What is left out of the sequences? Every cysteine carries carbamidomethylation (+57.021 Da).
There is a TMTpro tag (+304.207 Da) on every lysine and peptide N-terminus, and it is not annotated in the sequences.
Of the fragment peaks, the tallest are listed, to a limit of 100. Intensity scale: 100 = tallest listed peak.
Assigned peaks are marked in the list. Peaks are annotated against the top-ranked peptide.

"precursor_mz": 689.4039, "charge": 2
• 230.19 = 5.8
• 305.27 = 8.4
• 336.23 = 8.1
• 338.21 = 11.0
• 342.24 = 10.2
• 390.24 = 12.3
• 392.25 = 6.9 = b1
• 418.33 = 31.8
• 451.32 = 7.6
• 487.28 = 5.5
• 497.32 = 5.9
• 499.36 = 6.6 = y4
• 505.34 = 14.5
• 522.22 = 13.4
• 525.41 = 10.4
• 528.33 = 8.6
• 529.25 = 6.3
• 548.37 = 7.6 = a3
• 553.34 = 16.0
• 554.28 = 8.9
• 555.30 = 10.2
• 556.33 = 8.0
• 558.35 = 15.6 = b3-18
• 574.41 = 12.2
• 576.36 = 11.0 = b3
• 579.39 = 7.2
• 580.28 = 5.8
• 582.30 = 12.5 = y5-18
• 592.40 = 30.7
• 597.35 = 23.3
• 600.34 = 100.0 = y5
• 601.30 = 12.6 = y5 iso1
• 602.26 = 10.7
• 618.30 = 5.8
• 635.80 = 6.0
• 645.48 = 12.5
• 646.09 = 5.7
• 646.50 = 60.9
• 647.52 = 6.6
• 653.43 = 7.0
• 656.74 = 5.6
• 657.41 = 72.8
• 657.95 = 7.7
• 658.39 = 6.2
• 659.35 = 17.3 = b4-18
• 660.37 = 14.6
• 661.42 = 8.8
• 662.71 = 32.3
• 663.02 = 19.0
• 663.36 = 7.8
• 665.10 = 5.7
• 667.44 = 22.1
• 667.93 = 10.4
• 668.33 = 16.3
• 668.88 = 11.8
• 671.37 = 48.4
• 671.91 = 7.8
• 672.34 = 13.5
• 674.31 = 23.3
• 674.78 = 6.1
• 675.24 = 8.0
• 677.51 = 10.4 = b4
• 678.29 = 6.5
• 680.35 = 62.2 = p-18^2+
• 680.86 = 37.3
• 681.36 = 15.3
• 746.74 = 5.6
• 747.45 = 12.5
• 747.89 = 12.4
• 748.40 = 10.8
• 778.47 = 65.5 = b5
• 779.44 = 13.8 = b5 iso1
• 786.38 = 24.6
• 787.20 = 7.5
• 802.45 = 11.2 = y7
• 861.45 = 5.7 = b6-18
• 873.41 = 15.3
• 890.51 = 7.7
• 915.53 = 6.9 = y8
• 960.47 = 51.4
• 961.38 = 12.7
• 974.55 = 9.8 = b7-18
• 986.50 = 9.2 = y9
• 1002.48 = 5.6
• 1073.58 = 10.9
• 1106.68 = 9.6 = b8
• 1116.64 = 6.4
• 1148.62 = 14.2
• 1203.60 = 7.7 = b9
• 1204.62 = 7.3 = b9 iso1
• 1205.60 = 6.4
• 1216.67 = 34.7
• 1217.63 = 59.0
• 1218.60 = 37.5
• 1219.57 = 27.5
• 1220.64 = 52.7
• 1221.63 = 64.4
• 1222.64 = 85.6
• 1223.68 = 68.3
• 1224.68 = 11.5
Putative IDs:
* SAITTTINPR (95%)
Modifications: only the fixed ones
Chemical formula: C53[13C]7H105N15[15N]2O19
Calculated mass: 1376.7948 Da
Precursor error: -1.1 ppm
Intensity explained: 22%
Cleavages seen: 8 of 9
Protein's organism: Homo sapiens
Precursor neutral mass: 1376.793 Da

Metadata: Sample species: Homo sapiens. The sample: strain: Ramos; material: cells; extract: streptavidin enrichment of probe-labelled proteins (protein-directed ABPP); method: TMT multiplex, MS3, Orbitrap; multiplexed conditions: DMSO or competitors FWG-1A, FWG-1B, FWG-2A, FWG-2B (50 µM, 3 h) followed by alkyne probes FWG-3A, FWG-3B, FWG-4A, FWG-4B (10 µM, 1 h); fraction: 08. The peptides result from digestion with trypsin. These are CID spectra. Fragment tolerance: 0.5 m/z.